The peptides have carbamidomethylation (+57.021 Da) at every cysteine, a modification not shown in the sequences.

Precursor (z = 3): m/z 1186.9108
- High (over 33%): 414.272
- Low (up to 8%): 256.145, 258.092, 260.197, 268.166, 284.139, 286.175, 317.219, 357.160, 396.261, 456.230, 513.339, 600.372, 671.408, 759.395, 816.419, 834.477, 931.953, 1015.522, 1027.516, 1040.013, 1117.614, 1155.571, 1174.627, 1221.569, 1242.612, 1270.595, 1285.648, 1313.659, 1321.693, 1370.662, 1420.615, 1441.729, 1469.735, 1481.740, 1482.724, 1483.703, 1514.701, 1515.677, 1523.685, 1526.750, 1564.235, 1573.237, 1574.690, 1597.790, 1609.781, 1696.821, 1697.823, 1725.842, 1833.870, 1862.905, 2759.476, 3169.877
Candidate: CPVVFRGPNGASAGVGAQHSQCFGPWYASVPGLK
Confidence: high
Runners-up: none close
Modified residues: only the fixed ones
Molecular formula: C159H236N46O44S2
Precursor mass error: +0.6 ppm
Intensity explained: 94%
Bond coverage: 27 of 33
Taxon: Leishmania tarentolae
Neutral mass: 3557.711 Da
Peak labels:
* 256.145 = internal PW-CO
* 258.092 = b2
* 260.197 = y2
* 268.166 = internal PGL
* 284.139 = internal PW
* 317.219 = y3
* 357.160 = b3
* 396.261 = y4-H2O
* 414.272 = y4
* 456.230 = b4
* 513.339 = y5
* 600.372 = y6
* 671.408 = y7
* 759.395 = b6
* 816.419 = b7
* 834.477 = y8
* 931.953 = b19(2+)
* 1027.516 = b9
* 1117.614 = y10
* 1155.571 = b11
* 1174.627 = y11
* 1221.569 = b24(2+)
* 1242.612 = b12
* 1285.648 = a13
* 1313.659 = b13
* 1321.693 = y12
* 1370.662 = b14
* 1441.729 = a15
* 1469.735 = b15
* 1481.740 = y13
* 1514.701 = b29-H2O(2+)
* 1523.685 = b29(2+)
* 1526.750 = b16
* 1564.235 = b30-H2O(2+)
* 1573.237 = b30(2+)
* 1597.790 = b17
* 1609.781 = y14
* 1696.821 = y15
* 1697.823 = b33-H2O(2+)
* 1725.842 = b18
* 1833.870 = y16
* 1862.905 = b19

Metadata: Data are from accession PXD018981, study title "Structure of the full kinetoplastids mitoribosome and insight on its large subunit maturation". The study covers Leishmania tarentolae and Trypanosoma cruzi cruzi. Protease: trypsin. Measured on Q Exactive.